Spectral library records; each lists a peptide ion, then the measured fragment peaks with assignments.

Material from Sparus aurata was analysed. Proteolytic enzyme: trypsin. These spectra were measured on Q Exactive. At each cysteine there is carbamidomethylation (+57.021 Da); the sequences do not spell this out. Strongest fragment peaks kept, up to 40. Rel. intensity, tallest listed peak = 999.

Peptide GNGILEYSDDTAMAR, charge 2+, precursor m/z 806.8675
120.080 / 387; 129.102 / 359; 130.085 / 127; 136.075 / 414 <immonium Y>; 143.117 / 142
147.112 / 263; 172.071 / 330 <b2>; 175.118 / 376 <y1>; 199.070 / 114; 199.179 / 119
208.107 / 129; 209.091 / 116; 216.097 / 123; 229.092 / 775 <b3>; 243.133 / 157 <internal LE>
276.166 / 741; 296.170 / 488; 297.154 / 491; 314.181 / 190 <a4>; 324.165 / 127 <b4-18>
325.149 / 158 <b4-17>; 342.176 / 217 <b4>; 410.238 / 121; 448.234 / 111 <y4>; 549.279 / 412 <y5>
617.331 / 110; 633.332 / 174; 664.306 / 320 <y6>; 748.361 / 192; 779.332 / 184 <y7>
863.407 / 153; 866.363 / 628 <y8>; 1007.456 / 123; 1008.457 / 190; 1029.425 / 979 <y9>
1140.460 / 122 <y10-18>; 1158.467 / 739 <y10>; 1271.552 / 999 <y11>; 1335.595 / 204; 1336.604 / 212
Est. probability: 99%